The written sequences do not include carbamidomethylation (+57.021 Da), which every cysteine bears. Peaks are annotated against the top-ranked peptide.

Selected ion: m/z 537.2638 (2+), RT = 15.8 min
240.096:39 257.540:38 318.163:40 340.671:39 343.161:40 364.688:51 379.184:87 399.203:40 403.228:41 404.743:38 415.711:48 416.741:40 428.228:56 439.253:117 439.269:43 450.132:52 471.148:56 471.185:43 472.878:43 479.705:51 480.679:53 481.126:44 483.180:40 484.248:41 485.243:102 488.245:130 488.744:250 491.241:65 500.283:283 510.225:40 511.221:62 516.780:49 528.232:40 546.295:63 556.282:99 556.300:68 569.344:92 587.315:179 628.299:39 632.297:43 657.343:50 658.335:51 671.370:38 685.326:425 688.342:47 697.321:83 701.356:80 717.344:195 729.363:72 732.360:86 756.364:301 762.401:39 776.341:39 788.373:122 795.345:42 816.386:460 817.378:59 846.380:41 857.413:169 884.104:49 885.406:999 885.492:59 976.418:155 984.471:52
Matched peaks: 318.163 = y3 +EVA | 717.344 = y7 | 846.380 = y8 +E | 485.243 = b4 | 556.282 = b5 +A | 685.326 = b6 +E | 343.161 = b6²⁺ | 756.364 = b7 +A | 885.406 = b8 +E | 984.471 = b9 +V | 857.413 = a8
Peptide: AREQAEAEVA
Match probability: 0.99
PTMs: none; Molecular formula: C43H72N14O18; Theoretical neutral mass: 1072.5149 Da; Mass error: -1.7 ppm; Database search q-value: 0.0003; Observed mass: 1072.513 Da; Residues whose order the peaks leave open: A1-R2

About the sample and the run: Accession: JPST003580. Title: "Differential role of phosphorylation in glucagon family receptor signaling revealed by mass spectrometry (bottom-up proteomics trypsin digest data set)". Species: Homo sapiens. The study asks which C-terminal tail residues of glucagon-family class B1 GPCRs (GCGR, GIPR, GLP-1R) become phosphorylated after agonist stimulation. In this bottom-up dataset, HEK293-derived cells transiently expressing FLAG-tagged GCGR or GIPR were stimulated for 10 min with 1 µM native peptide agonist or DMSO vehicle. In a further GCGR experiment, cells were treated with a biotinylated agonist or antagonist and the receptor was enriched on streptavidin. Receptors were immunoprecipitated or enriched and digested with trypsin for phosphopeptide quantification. Recorded for this sample: strain: FreeStyle 293-F; material: cells; treatment: vehicle (DMSO); time: 10 min. Protease used: trypsin.